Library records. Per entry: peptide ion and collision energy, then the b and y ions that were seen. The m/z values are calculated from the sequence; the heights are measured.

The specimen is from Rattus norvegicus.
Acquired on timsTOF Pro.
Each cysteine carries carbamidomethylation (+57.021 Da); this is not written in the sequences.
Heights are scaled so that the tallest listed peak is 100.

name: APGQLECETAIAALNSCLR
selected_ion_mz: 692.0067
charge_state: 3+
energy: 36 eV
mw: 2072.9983
peak_list:
  - [354.1772, 61, "b4"]
  - [417.2185, 73, "y7(2+)"]
  - [448.2337, 18, "y3"]
  - [535.2657, 68, "y4"]
  - [596.3038, 34, "b6"]
  - [649.3086, 68, "y5"]
  - [756.3345, 13, "b7"]
  - [762.3927, 91, "y6"]
  - [833.4298, 100, "y7"]
  - [885.3771, 36, "b8"]
  - [904.4669, 44, "y8"]
  - [986.4248, 20, "b9"]
  - [1017.5510, 20, "y9"]
  - [1057.4619, 15, "b10"]
  - [1170.5459, 49, "b11"]

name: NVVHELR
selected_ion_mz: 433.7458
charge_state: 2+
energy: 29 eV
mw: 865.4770
peak_list:
  - [417.2456, 52, "y3"]
  - [554.3045, 55, "y4"]
  - [579.2885, 41, "b5"]
  - [653.3729, 100, "y5"]
  - [752.4413, 36, "y6"]

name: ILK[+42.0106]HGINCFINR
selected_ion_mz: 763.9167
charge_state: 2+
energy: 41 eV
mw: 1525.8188
peak_list:
  - [289.1619, 55, "y2"]
  - [397.2809, 71, "b3"]
  - [402.2459, 35, "y3"]
  - [534.3398, 45, "b4"]
  - [549.3143, 26, "y4"]
  - [591.3613, 12, "b5"]
  - [704.4454, 83, "b6"]
  - [709.3450, 41, "y5"]
  - [818.4883, 28, "b7"]
  - [823.3879, 50, "y6"]
  - [936.4720, 14, "y7"]
  - [978.5189, 37, "b8"]
  - [993.4935, 100, "y8"]
  - [1125.5874, 23, "b9"]
  - [1130.5524, 94, "y9"]
  - [1238.6714, 37, "b10"]
  - [1300.6580, 30, "y10"]

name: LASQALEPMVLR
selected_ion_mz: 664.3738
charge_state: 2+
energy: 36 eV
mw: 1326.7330
peak_list:
  - [400.2191, 15, "b4"]
  - [471.2562, 24, "b5"]
  - [584.3402, 59, "b6"]
  - [615.3647, 50, "y5"]
  - [713.3828, 17, "b7"]
  - [744.4073, 100, "y6"]
  - [857.4913, 29, "y7"]
  - [928.5284, 46, "y8"]
  - [1040.5444, 12, "b10"]
  - [1056.5870, 27, "y9"]
  - [1143.6190, 14, "y10"]
  - [1214.6561, 34, "y11"]

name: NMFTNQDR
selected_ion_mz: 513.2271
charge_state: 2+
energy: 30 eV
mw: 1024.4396
peak_list:
  - [246.0907, 25, "b2"]
  - [418.2045, 20, "y3"]
  - [532.2474, 35, "y4"]
  - [633.2951, 42, "y5"]
  - [780.3635, 100, "y6"]
  - [911.4040, 19, "y7"]

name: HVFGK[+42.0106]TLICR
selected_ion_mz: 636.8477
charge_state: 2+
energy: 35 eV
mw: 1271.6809
peak_list:
  - [237.1346, 31, "b2"]
  - [335.1496, 27, "y2"]
  - [384.2030, 18, "b3"]
  - [441.2245, 14, "b4"]
  - [448.2337, 100, "y3"]
  - [561.3177, 26, "y4"]
  - [611.3300, 12, "b5"]
  - [662.3654, 31, "y5"]
  - [712.3777, 22, "b6"]
  - [825.4617, 19, "b7"]
  - [832.4709, 27, "y6"]
  - [889.4924, 33, "y7"]
  - [938.5458, 21, "b8"]
  - [1036.5608, 75, "y8"]
  - [1135.6293, 18, "y9"]

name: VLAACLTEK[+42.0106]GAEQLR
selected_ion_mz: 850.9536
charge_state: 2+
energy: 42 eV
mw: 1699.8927
peak_list:
  - [284.1969, 35, "b3"]
  - [288.2030, 28, "y2"]
  - [355.2340, 23, "b4"]
  - [416.2616, 44, "y3"]
  - [515.2646, 56, "b5"]
  - [545.3042, 4, "y4"]
  - [616.3413, 22, "y5"]
  - [628.3487, 39, "b6"]
  - [673.3628, 100, "y6"]
  - [729.3964, 31, "b7"]
  - [843.4683, 56, "y7"]
  - [858.4390, 12, "b8"]
  - [972.5109, 30, "y8"]
  - [1028.5446, 16, "b9"]
  - [1073.5586, 65, "y9"]
  - [1156.6030, 10, "b11"]
  - [1186.6426, 31, "y10"]
  - [1346.6732, 7, "y11"]
  - [1417.7104, 19, "y12"]
  - [1488.7476, 42, "y13"]

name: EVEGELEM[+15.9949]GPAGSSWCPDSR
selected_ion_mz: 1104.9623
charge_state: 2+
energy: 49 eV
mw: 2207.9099
peak_list:
  - [474.2307, 100, "y4"]
  - [820.3406, 35, "y6"]
  - [907.3727, 48, "y7"]
  - [1087.4612, 64, "b10"]
  - [1215.5198, 42, "b12"]

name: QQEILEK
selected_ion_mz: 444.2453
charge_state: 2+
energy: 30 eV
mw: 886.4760
peak_list:
  - [276.1554, 50, "y2"]
  - [386.1670, 51, "b3"]
  - [389.2395, 84, "y3"]
  - [499.2511, 29, "b4"]
  - [631.3661, 100, "y5"]
  - [741.3777, 33, "b6"]
  - [759.4247, 59, "y6"]